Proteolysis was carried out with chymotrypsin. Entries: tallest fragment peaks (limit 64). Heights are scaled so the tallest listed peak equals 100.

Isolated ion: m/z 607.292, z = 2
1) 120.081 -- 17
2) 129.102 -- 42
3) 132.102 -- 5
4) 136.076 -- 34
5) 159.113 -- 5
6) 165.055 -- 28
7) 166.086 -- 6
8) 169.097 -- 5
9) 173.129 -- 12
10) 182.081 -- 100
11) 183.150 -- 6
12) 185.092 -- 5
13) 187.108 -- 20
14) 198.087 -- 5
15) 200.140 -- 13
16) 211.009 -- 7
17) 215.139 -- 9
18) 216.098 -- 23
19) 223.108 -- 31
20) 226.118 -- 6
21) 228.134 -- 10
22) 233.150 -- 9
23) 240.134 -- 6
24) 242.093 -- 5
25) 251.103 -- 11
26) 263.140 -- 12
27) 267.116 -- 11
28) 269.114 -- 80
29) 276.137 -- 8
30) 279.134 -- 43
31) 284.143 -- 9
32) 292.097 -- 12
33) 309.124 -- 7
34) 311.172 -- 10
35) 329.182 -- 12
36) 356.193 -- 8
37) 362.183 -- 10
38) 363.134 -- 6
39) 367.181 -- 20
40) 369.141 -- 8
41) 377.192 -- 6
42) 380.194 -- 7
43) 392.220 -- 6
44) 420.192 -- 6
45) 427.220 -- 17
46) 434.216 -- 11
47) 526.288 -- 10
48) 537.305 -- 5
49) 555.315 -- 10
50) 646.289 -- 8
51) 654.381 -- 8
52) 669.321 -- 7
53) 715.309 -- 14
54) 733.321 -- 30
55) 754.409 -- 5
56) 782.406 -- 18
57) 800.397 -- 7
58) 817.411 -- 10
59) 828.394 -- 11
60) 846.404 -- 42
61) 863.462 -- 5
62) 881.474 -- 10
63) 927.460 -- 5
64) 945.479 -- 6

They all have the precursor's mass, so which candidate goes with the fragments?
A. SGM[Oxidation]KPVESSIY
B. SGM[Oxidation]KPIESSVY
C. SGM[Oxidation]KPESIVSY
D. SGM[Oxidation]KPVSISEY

Candidate C. Looking at matched b and y ions, we get 3 for A, 5 for B, 8 for C and 3 for D.

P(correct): 99%
Marked peaks: y1 at 182.081; y2 at 269.114; b3 at 292.097; b4 at 420.192; b6 at 646.289; b7 at 733.321; b8 at 846.404; b9 at 945.479; y2-H2O at 251.103; b4-CH4SO at 356.193; b7-CH4SO at 669.321; b7-H2O at 715.309; b8-CH4SO at 782.406; b8-H2O at 828.394; b9-CH4SO at 881.474; b9-H2O at 927.460; int PESI at 427.220; int PESIV at 526.288; Imm-Y at 136.076